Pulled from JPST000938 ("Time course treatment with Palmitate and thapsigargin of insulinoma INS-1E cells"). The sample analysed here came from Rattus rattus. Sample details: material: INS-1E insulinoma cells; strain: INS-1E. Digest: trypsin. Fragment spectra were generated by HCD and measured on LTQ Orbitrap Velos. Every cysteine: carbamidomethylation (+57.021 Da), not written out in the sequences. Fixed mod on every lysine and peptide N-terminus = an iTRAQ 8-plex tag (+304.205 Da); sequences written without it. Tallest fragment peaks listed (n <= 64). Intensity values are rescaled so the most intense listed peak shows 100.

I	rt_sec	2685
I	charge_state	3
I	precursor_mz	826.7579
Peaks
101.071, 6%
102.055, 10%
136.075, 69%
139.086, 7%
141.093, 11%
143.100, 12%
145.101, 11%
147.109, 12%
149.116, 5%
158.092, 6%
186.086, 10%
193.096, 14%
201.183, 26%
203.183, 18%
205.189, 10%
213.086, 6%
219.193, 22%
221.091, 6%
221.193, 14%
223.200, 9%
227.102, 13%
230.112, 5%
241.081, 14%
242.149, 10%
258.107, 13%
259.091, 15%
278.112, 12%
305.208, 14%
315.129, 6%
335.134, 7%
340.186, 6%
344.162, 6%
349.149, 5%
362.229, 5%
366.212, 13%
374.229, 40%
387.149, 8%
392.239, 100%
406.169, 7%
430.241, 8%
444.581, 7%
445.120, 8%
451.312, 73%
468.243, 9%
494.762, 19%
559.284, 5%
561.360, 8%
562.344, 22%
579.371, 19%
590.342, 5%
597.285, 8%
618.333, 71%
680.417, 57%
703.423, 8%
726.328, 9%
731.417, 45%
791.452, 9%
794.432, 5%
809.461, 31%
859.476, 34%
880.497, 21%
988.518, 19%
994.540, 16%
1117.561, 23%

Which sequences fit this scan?
SPELQEEFGYNAETQK
Estimated confidence: 99%
Competing matches: n/a

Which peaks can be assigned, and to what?
y1 +K 451.312 | y2 +Q 579.371 | y3 +T 680.417 | y4 +E 809.461 | y5 +A 880.497 | y6 +N 994.540 | b1 +S 392.239 | b3 +PE 618.333 | b4 +L 731.417 | b5 +Q 859.476 | b6 +E 988.518 | b7 +E 1117.561 | y2-H2O 561.360 | y2-NH3 562.344 | y4-H2O 791.452 | a3 590.342 | a4 703.423 | int NA-CO 158.092 | int NA 186.086 | int GY-CO 193.096 | int GY 221.091 | int PE 227.102 | int TQ 230.112 | int EE-H2O 241.081 | int LQ 242.149 | int QE 258.107 | int EE 259.091 | int YN 278.112 | int NAE 315.129 | int GYN 335.134 | int PEL 340.186 | int YNA 349.149 | int QEE 387.149 | int GYNA 406.169 | int PELQ 468.243 | int PELQE 597.285 | int PELQEE 726.328 | imm. Q 101.071 | imm. E 102.055 | imm. Y 136.075 | tag ion 305.208

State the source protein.
Arfaptin-2 (Arfip2, Q6AY65, Rattus norvegicus), residues 175 to 190.

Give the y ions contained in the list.
y1, y2, y3, y4, y5 and y6.

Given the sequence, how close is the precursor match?
The m/z calculates to 826.7585, so the error is -0.7 ppm.

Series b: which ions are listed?
b1, b3, b4, b5, b6 and b7.